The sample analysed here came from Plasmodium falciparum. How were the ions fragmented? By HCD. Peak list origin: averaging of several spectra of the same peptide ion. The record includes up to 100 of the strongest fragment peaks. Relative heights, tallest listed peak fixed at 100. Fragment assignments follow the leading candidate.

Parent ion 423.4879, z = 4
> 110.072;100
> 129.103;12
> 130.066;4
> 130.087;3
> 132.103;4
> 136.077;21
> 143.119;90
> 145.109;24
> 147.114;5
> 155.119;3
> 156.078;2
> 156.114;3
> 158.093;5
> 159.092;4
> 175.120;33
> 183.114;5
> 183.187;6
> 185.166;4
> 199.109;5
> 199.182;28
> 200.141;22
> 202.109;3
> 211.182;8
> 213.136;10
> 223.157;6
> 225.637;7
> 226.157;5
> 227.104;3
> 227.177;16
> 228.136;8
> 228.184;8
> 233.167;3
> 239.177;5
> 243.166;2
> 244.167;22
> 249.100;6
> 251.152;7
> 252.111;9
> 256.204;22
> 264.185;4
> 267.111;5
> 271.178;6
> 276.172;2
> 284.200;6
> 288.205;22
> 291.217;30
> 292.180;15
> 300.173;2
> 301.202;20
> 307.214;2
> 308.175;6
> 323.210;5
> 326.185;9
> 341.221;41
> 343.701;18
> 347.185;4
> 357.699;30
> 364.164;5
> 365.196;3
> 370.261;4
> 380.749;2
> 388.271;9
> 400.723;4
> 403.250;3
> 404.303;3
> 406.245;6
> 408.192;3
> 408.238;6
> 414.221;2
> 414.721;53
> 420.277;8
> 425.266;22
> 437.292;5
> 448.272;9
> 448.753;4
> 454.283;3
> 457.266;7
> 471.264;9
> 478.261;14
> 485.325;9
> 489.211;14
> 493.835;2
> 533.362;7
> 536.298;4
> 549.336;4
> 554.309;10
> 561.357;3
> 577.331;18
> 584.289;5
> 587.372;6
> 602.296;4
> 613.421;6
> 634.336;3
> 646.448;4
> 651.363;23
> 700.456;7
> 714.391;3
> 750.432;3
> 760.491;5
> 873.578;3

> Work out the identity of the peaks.
175.120 y1 | 288.205 y2 | 425.266 y3 | 213.136 y3^2+ | 554.309 y4 | 651.363 y5 | 326.185 y5^2+ | 750.432 y6 | 292.180 b1 | 478.261 b2 | 577.331 b3 | 714.391 b4 | 357.699 b4^2+ | 414.721 b5^2+ | 471.264 b6^2+ | 158.093 y1-NH3 | 271.178 y2-NH3 | 408.238 y3-NH3 | 536.298 y4-H2O | 634.336 y5-NH3 | 264.185 a1 | 549.336 a3 | 364.164 int. PEH | 365.196 int. HNL | 110.072 imm. H | 159.092 imm. W | 145.109 whole tag

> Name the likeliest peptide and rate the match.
{"(+144.10)-FWVHNLVPEHLR": "firm"}

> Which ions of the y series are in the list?
y1, y2, y3, y4, y5 and y6.